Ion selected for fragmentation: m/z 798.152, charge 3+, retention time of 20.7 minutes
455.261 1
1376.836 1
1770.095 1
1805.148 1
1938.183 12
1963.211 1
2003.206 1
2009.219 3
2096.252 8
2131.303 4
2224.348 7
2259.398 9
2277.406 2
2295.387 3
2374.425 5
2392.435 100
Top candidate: PAKSAPAPKKGSKKAVTKVQKKD, fairly high
Modified residues: none
Elemental formula: C106H190N32O30
Explained intensity: 94%
Protein match: Histone H2B type 2-F (H2BC18, Q5QNW6)
Observed mass: 2391.434 Da
Peak labels:
| m/z | ion |
|---|---|
| 1770.095 | y16 |
| 1938.183 | y18 |
| 2009.219 | y19 |
| 2096.252 | y20 |
| 2224.348 | y21 |
| 2295.387 | y22 |
| 455.261 | b5 |
| 1376.836 | b14 |
| 2003.206 | b20 |
| 2131.303 | b21 |
| 2259.398 | b22 |
| 2392.435 | parent |

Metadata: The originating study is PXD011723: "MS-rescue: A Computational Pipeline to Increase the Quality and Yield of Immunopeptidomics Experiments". The biological source of the sample is Homo sapiens. The sample: strain: Jurkat; material: cells; health: T-cell acute lymphoblastic leukemia; treatment: lysis with sodium deoxycholate; dose: 0.25% (w/v); extract: HLA class I immunoprecipitation (W6/32); fraction: pooled even fractions. No enzymatic digestion preceded the measurement of these peptides. Data were collected on Orbitrap Fusion Lumos.